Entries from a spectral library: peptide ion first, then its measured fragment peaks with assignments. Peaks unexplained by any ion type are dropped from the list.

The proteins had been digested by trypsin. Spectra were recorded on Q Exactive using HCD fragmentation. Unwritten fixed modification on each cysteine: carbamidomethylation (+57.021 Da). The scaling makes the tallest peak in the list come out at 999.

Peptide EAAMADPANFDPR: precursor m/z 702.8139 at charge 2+
[104.053, 42] imm(M)
[173.092, 67] a2
[175.090, 63] internal AM-CO
[175.119, 31] y1
[183.076, 47] b2-H2O
[201.087, 155] b2
[203.085, 81] internal AM
[254.113, 92] b3-H2O
[255.145, 24] y2-NH3
[272.125, 350] b3
[272.171, 999] y2
[274.121, 37] internal AAM
[318.112, 79] internal MAD
[345.159, 18] internal AAMA
[375.170, 33] a4
[385.154, 123] b4-H2O
[387.199, 19] y3
[389.148, 55] internal AMAD
[403.164, 71] b4
[408.703, 46] y7^2
[456.189, 45] b5-H2O
[474.201, 29] b5
[545.234, 100] internal PANFD
[589.227, 27] b6
[648.310, 39] y5
[719.347, 30] y6
[816.398, 812] y7
[931.425, 276] y8
[1002.462, 266] y9
[1133.499, 114] y10
[1204.535, 42] y11
Match confidence: very strong

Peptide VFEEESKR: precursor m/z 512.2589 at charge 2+
[72.082, 691] imm(V)
[84.082, 108] imm(K-NH3)
[120.081, 552] imm(F)
[175.119, 209] y1
[219.149, 999] a2
[247.144, 389] b2
[249.124, 77] internal FE-CO
[277.118, 80] internal FE
[380.185, 168] y6-H2O^2
[389.189, 177] y6^2
[390.246, 114] y3
[462.724, 644] y7^2
[519.289, 167] y4
[648.330, 379] y5
[759.359, 98] y6-H2O
[777.373, 853] y6
[924.442, 227] y7
Match confidence: very strong